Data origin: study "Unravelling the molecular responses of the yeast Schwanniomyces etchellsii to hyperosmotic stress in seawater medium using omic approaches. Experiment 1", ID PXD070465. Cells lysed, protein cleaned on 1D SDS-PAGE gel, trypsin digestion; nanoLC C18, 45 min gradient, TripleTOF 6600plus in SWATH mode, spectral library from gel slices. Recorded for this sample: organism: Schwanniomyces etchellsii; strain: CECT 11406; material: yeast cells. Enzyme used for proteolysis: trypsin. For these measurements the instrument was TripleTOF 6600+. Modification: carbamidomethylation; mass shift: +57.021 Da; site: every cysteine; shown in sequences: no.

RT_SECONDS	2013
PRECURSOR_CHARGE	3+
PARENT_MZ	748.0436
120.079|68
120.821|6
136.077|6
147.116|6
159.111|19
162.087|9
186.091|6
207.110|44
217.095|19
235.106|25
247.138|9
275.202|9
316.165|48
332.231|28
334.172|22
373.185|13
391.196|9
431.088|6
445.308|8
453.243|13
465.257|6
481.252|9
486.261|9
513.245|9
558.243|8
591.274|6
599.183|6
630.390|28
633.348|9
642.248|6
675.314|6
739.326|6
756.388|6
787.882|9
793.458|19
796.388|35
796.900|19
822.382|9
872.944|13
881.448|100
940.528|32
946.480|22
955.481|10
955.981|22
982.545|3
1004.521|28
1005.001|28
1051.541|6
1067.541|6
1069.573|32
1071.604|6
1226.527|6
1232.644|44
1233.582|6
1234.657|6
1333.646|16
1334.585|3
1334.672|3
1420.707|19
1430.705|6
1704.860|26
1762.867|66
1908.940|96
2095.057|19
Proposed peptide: FSVFGLGNSTYEFYNAIGKK
Estimated probability: 0.99
Modified residues: none; Mass error: -0.7 ppm; Bond coverage: 15 of 19; Neutral mass: 2241.109 Da; Stretches of unproven order: G7-N8, S9-T10, N15-A16, G18-K19
Assigned peaks: imm. F = 120.079 | imm. Y = 136.077 | y_1 = 147.116 | a_2 = 207.110 | b_2-H2O = 217.095 | b_2 = 235.106 | b_3-H2O = 316.165 | y_3 = 332.231 | b_3 = 334.172 | int. SVFG = 391.196 | y_4 = 445.308 | b_4 = 481.252 | y_6 = 630.390 | b_6-H2O = 633.348 | y_14-NH3++ = 787.882 | y_7 = 793.458 | y_14++ = 796.388 | y_16-NH3++ = 872.944 | y_16++ = 881.448 | y_8 = 940.528 | y_17-NH3++ = 946.480 | y_18++ = 1004.521 | y_9-H2O = 1051.541 | y_9 = 1069.573 | y_10 = 1232.644 | y_12 = 1420.707 | y_15 = 1704.860 | y_17 = 1908.940 | y_19 = 2095.057